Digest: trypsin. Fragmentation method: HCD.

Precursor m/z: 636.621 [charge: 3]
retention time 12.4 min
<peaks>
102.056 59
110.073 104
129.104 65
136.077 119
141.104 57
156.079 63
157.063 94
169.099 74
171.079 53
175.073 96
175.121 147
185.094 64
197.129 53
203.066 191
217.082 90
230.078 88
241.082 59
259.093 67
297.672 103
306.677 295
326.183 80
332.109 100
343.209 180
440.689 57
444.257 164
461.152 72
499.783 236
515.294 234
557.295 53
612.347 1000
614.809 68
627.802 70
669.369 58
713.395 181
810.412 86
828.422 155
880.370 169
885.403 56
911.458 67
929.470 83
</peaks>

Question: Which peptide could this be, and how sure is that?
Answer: SDEEQTSTTTDTPATPAR
Chance of being right: 99%

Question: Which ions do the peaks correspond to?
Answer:
m/z 102.056: Imm-E
m/z 175.073: a2
m/z 175.121: y1
m/z 203.066: b2
m/z 217.082: int TD
m/z 241.082: int EE-H2O
m/z 259.093: int EE
m/z 297.672: y6-H2O(2+)
m/z 306.677: y6(2+)
m/z 326.183: y3-NH3
m/z 332.109: b3
m/z 343.209: y3
m/z 444.257: y4
m/z 461.152: b4
m/z 515.294: y5
m/z 612.347: y6
m/z 713.395: y7
m/z 810.412: y8-H2O
m/z 828.422: y8
m/z 911.458: y9-H2O
m/z 929.470: y9

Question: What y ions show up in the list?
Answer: y1, y3, y4, y5, y6, y7, y8 and y9.

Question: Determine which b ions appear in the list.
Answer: b2, b3 and b4.

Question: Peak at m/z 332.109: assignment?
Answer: It is b3 at m/z 332.109: the first 3 residues (SDE), charge 1+.